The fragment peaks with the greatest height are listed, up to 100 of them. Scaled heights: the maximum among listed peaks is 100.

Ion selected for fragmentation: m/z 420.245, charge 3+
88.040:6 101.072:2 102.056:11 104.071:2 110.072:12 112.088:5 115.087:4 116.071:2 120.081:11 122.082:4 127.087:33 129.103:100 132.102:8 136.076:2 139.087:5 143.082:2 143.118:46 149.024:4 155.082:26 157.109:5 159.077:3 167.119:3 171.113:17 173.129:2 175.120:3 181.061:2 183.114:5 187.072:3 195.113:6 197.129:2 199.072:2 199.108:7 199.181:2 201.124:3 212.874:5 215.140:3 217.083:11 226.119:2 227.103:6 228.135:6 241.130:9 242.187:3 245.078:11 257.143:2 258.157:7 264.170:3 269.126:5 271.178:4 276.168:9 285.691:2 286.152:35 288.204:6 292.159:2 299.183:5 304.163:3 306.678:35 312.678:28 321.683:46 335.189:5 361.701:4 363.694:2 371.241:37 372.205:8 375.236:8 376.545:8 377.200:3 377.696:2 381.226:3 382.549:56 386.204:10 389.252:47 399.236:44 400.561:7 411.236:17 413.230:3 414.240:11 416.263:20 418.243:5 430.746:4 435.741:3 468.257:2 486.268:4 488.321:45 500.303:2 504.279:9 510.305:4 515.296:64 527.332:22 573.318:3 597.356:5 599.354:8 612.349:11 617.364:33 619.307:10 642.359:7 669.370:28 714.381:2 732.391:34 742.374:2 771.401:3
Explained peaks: 132.102 -> y(1)+; 288.204 -> y(2)+; 389.252 -> y(3)+; 488.321 -> y(4)+; 617.364 -> y(5)+; 732.391 -> y(6)+; 430.746 -> y(7)++; 286.152 -> b(2)+; 399.236 -> b(3)+; 527.332 -> b(4)+; 264.170 -> b(4)++; 642.359 -> b(5)+; 321.683 -> b(5)++; 771.401 -> b(6)+; 386.204 -> b(6)++; 435.741 -> b(7)++; 486.268 -> b(8)++; 271.178 -> y(2)-NH3+; 599.354 -> y(5)-H2O+; 714.381 -> y(6)-H2O+; 269.126 -> b(2)-NH3+; 381.226 -> b(3)-H2O+; 510.305 -> b(4)-NH3+; 312.678 -> b(5)-H2O++; 377.200 -> b(6)-H2O++; 377.696 -> b(6)-NH3++; 258.157 -> a(2)+; 371.241 -> a(3)+; 414.240 -> prec-H2O+++; 88.040 -> immonium D; 102.056 -> immonium E; 112.088 -> immonium R-NH3
Putative IDs:
- RELKDEVTRL (confidence 99%)
PTMs: none; Source protein: Kinesin-like protein KIF1A (KIF1A, Q12756); Location: 370-379; Neutral mass: 1257.713 Da
Another precursor seems to contribute: GLGPPGRSV/2 at m/z 420.24, with 171.113 -> b(2)+; 228.135 -> b(3)+; 418.243 -> y(4)+; 515.296 -> y(5)+; 612.349 -> y(6)+; 669.370 -> y(7)+

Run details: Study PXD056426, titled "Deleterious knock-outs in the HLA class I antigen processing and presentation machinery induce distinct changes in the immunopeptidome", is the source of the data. The origin of the sample is Homo sapiens. Sample conditions: strain: HAP1; material: cultured cells; extract: HLA class I immunopeptides (W6/32 immunoprecipitation). The analysis was done without digesting the sample with a protease. The fragmentation method was HCD, and the measurements were made on Q Exactive HF.